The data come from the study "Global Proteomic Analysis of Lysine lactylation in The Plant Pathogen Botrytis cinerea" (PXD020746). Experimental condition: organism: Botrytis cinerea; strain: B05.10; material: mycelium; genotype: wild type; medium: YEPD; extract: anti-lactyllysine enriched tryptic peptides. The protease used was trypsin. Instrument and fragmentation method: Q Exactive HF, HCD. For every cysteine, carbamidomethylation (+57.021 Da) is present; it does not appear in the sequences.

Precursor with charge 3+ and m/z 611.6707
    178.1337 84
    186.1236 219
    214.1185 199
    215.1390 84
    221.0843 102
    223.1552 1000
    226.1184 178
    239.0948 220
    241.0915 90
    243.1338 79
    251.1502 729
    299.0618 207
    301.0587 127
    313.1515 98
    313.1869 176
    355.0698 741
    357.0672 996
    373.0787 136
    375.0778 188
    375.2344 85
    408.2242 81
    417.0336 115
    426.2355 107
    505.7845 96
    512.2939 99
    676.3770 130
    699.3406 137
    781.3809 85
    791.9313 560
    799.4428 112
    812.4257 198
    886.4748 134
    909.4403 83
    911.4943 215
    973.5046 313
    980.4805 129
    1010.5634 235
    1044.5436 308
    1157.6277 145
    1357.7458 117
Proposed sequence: HIPQSLLASSSSLHSLR
Reliability: very strong, 99%
Modified residues: none | Chemical formula: C79H133N25O25 | Precursor mass error: -0.1 ppm | Intensity explained: 45% | Bonds covered: 9 of 16 | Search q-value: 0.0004
Matched peaks: 223.1552 is a2, 226.1184 is PQ internal, 251.1502 is b2, 313.1515 is PQS internal, 375.2344 is y3, 426.2355 is IPQS internal, 512.2939 is y4, 676.3770 is b6, 791.9313 is y15++, 799.4428 is y7, 886.4748 is y8, 973.5046 is y9, 1044.5436 is y10, 1157.6277 is y11, 1357.7458 is y13